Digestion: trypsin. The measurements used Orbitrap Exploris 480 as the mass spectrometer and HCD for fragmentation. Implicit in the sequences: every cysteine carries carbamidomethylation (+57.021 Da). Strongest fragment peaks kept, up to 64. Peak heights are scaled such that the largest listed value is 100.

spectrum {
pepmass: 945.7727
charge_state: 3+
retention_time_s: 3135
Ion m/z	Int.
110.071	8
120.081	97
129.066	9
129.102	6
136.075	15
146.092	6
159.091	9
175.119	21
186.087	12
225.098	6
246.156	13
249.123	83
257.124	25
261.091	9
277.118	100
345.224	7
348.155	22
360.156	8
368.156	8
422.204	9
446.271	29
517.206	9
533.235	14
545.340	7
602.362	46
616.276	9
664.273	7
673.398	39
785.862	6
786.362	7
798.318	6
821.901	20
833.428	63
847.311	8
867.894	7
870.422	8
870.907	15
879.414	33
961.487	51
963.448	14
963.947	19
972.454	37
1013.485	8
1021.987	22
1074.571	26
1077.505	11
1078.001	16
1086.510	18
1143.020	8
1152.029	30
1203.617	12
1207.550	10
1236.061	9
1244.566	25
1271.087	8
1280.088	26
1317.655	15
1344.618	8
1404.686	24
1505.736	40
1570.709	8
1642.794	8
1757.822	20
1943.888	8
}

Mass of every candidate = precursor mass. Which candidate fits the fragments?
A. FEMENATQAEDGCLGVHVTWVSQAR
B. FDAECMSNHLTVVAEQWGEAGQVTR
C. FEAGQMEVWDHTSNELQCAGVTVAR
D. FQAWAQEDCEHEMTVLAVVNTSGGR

C; FEAGQMEVWDHTSNELQCAGVTVAR. Matched b and y ion counts: 5 for A, 2 for B, 30 for C and 3 for D.

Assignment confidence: 0.90
Fragment annotation: 175.119 = y1, 246.156 = y2, 345.224 = y3, 446.271 = y4, 545.340 = y5, 602.362 = y6, 673.398 = y7, 833.428 = y8, 961.487 = y9, 1074.571 = y10, 1203.617 = y11, 1317.655 = y12, 1404.686 = y13, 1505.736 = y14, 1642.794 = y15, 821.901 = y15^2, 1757.822 = y16, 879.414 = y16^2, 1943.888 = y17, 972.454 = y17^2, 1021.987 = y18^2, 1086.510 = y19^2, 1152.029 = y20^2, 1244.566 = y22^2, 1280.088 = y23^2, 1344.618 = y24^2, 277.118 = b2, 348.155 = b3, 533.235 = b5, 664.273 = b6, 870.907 = y16-NH3^2, 963.448 = y17-H2O^2, 963.947 = y17-NH3^2, 1077.505 = y19-H2O^2, 1078.001 = y19-NH3^2, 1143.020 = y20-H2O^2, 1207.550 = y21-NH3^2, 1236.061 = y22-NH3^2, 1271.087 = y23-H2O^2, 249.123 = a2, 129.066 = int(AG), 186.087 = int(GQ), 257.124 = int(AGQ), 261.091 = int(ME), 360.156 = int(MEV), 110.071 = Imm-H, 120.081 = Imm-F, 159.091 = Imm-W